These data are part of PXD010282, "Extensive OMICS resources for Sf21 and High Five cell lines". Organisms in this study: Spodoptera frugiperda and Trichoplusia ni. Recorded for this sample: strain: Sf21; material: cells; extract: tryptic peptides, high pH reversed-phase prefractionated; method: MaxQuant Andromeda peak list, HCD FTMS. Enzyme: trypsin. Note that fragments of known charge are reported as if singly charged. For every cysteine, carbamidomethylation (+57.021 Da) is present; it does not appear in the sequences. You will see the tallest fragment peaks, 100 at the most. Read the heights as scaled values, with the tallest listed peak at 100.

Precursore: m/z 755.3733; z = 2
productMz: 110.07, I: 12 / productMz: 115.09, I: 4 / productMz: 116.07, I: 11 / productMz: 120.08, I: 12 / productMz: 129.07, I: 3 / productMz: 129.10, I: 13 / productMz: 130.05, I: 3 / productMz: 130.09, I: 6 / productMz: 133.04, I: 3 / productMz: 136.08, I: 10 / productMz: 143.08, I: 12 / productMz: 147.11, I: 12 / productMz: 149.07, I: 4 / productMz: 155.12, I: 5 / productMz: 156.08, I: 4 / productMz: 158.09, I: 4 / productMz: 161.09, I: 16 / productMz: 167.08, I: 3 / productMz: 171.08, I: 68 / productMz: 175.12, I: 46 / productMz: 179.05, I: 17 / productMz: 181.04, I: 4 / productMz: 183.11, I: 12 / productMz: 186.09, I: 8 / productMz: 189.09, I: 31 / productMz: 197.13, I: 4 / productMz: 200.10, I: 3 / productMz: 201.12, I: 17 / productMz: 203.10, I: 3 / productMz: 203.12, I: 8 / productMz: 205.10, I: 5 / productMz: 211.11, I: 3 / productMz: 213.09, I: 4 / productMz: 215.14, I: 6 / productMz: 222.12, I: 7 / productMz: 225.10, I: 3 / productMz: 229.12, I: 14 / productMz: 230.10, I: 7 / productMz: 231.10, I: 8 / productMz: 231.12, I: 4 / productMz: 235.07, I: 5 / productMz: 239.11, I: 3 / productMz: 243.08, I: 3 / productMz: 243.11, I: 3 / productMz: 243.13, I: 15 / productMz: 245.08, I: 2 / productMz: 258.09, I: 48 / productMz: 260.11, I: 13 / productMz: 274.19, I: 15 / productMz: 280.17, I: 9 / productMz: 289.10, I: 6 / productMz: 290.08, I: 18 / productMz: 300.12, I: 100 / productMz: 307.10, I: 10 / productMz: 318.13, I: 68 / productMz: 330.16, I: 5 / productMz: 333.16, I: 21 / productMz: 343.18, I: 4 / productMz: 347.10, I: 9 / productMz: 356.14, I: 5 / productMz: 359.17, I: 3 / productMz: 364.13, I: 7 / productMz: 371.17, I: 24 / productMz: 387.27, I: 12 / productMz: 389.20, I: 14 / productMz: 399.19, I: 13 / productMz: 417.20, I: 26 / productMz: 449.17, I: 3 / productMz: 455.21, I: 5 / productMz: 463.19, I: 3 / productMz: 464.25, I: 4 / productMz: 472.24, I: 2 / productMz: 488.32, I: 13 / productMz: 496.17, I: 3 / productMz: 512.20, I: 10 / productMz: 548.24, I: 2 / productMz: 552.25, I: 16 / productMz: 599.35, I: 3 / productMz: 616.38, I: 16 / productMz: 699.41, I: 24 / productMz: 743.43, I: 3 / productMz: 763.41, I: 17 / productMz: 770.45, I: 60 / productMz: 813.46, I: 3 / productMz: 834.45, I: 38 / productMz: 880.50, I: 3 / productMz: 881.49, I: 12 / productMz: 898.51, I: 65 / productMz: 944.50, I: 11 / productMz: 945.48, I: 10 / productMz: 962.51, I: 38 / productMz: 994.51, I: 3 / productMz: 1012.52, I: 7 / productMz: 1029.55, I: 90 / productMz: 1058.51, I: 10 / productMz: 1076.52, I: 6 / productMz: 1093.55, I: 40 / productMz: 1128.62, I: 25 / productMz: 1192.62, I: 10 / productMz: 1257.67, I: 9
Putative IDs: {"STEVMQAM[Oxidation]QTLVR": 0.99}
Calculated monoisotopic mass: 1508.7327 Da; Precursor error: -0.4 ppm; Bonds covered: 11 of 12; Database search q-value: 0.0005; From protein: Charged multivesicular body protein 3 (Vps24, A0A1V0JHV4); Residues: 107-119; Measured neutral mass: 1508.732 Da
Labelled peaks: 158.09 = y1-NH3 | 161.09 = a2 | 171.08 = b2-H2O | 175.12 = y1 | 189.09 = b2 | 197.13 = internal TL-H2O | 200.10 = internal QA | 201.12 = internal EV-CO | 203.10 = internal TE-CO | 203.12 = internal VM-CO | 211.11 = internal EV-H2O | 213.09 = internal TE-H2O | 215.14 = internal TL | 229.12 = internal EV | 231.10 = internal TE | 231.12 = internal VM | 260.11 = internal MQ | 274.19 = y2 | 300.12 = b3-H2O | 318.13 = b3 | 330.16 = internal TEV | 359.17 = internal VMQ | 387.27 = y3 | 389.20 = a4 | 399.19 = b4-H2O | 417.20 = b4 | 488.32 = y4 | 548.24 = b5 | 599.35 = y5-NH3 | 616.38 = y5 | 699.41 = y6-CH4SO | 763.41 = y6 | 770.45 = y7-CH4SO | 834.45 = y7 | 898.51 = y8-CH4SO | 944.50 = y8-H2O | 945.48 = y8-NH3 | 962.51 = y8 | 1029.55 = y9-CH4SO | 1076.52 = y9-NH3 | 1093.55 = y9 | 1128.62 = y10-CH4SO | 1192.62 = y10 | 1257.67 = y11-CH4SO